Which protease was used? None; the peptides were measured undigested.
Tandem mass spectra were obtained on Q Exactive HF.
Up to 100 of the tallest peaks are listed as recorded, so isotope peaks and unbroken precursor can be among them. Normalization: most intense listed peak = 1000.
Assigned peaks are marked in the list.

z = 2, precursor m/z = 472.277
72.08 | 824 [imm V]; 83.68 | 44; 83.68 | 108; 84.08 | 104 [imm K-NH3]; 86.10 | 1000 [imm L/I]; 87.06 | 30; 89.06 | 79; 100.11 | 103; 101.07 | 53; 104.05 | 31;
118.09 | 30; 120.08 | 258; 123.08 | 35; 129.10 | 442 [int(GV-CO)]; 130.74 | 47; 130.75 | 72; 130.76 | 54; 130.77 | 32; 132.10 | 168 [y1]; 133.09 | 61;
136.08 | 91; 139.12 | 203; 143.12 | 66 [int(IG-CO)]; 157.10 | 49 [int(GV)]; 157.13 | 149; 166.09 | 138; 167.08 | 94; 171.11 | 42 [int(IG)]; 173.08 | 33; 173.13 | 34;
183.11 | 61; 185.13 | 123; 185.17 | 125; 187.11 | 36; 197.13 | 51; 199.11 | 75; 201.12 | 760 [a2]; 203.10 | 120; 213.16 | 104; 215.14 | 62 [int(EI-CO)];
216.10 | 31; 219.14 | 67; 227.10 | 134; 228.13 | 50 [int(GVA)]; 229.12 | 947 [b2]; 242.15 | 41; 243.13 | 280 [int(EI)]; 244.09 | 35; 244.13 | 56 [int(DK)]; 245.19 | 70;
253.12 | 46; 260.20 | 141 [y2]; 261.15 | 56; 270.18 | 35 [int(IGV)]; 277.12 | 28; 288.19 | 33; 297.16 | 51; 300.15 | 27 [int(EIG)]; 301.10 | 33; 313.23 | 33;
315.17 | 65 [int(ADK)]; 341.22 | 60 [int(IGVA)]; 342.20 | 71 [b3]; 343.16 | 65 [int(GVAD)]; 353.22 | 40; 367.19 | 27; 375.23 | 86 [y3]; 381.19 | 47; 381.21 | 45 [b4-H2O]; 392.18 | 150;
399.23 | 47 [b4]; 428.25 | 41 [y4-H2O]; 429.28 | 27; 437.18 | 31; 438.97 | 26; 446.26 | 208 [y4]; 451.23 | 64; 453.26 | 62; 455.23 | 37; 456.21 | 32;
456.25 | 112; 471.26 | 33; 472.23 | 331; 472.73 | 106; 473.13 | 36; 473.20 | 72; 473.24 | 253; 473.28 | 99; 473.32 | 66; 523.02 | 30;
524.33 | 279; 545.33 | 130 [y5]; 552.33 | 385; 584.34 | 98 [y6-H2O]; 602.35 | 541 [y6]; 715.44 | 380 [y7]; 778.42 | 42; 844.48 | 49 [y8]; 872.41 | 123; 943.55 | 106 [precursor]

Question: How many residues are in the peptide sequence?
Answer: Residues: 9.

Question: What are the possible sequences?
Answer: VEIGVADKI
Certainty: secure, 99%
Runners-up: n/a

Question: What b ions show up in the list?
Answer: b2, b3 and b4.

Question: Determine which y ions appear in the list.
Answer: y1, y2, y3, y4, y5, y6, y7 and y8.